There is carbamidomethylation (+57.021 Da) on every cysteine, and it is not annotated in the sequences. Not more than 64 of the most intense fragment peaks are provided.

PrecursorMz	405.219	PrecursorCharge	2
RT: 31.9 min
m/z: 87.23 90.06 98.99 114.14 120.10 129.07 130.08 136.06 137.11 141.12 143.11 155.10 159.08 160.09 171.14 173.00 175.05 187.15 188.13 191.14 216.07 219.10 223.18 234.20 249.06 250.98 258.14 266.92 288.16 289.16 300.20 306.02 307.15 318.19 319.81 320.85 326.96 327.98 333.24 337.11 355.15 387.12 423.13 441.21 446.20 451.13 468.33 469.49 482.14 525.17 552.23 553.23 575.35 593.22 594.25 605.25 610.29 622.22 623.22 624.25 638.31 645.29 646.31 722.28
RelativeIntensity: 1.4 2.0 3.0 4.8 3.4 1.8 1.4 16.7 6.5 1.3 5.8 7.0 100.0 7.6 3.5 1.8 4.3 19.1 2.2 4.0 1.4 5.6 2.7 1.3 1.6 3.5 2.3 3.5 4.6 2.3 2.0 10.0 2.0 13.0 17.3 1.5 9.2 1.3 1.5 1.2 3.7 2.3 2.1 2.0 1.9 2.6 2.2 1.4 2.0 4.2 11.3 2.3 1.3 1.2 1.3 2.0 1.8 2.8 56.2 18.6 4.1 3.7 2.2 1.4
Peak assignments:
* 155.10 = y1
* 318.19 = y2
* 552.23 = y4
* 623.22 = y5
* 187.15 = b2
* 258.14 = b3
* 300.20 = y2-H2O
* 159.08 = a2
* 120.10 = imm(F)
* 136.06 = imm(Y)
* 553.23 = y4 13C
* 624.25 = y5 13C
Candidate: SVAFSYK[Label:13C(6)15N(2)]
Estimated probability: 98%
Not ruled out: n/a
Chemical formula: C32[13C]6H56N6[15N]2O11
Share of listed intensity explained: 60%
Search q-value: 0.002

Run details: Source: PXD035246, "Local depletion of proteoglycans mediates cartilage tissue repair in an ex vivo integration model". Biological source: Sus scrofa domesticus. Sample details: material: articular cartilage explant; medium: SILAC DMEM with 10% dialyzed FBS, heavy arginine and lysine. Proteolysis: trypsin. Spectra were acquired by HCD fragmentation; the instrument was Orbitrap Fusion Lumos. Fragments were measured at unit resolution, so match them within 0.5 m/z.